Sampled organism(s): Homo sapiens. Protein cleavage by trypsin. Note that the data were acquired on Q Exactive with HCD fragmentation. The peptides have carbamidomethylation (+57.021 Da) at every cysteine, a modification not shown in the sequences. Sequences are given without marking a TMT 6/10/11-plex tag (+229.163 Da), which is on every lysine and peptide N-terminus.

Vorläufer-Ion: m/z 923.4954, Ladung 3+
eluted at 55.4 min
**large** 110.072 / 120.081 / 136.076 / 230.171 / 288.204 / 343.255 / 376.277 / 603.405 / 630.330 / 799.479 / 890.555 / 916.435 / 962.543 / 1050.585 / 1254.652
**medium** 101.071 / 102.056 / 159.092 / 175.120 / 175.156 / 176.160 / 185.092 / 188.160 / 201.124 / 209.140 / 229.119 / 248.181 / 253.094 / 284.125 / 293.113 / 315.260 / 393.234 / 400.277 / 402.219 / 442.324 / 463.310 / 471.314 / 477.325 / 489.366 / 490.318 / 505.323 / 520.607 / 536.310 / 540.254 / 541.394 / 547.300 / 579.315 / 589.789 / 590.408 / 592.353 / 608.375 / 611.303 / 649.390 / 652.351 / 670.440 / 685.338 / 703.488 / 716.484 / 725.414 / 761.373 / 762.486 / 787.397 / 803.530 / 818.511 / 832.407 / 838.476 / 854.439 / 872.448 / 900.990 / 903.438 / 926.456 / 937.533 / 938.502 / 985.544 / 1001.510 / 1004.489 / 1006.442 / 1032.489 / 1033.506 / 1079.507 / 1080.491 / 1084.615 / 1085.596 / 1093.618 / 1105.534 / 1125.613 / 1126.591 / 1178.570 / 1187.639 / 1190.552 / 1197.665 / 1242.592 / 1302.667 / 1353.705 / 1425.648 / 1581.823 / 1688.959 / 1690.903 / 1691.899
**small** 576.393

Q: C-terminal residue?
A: K (lysine).

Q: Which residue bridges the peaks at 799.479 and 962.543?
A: Here the gap is 163.064, a match for tyrosine (Y) with its residue mass of 163.063.

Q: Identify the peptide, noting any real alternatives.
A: LVVEEYYEVLDHCSSILNK (prob. 0.99)

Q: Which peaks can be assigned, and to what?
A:
mz,ion
376.277,y1
490.318,y2
603.405,y3
716.484,y4
803.530,y5
890.555,y6
1050.585,y7
1187.639,y8
1302.667,y9
343.255,b1
442.324,b2
541.394,b3
670.440,b4
799.479,b5
962.543,b6
1125.613,b7
1254.652,b8
1353.705,b9
1581.823,b11
1105.534,y16-H2O(2+)
315.260,a1
201.124,internal SI
229.119,internal VE
253.094,internal DH
293.113,internal EY
102.056,imm E
110.072,imm H
136.076,imm Y
230.171,intact tag
Further peaks fit a co-eluting peptide: GDLDLELVLLCK [z=2] - b2 402.219, y2 536.310, b4 630.330, y3 649.390, b7 985.544, b8 1084.615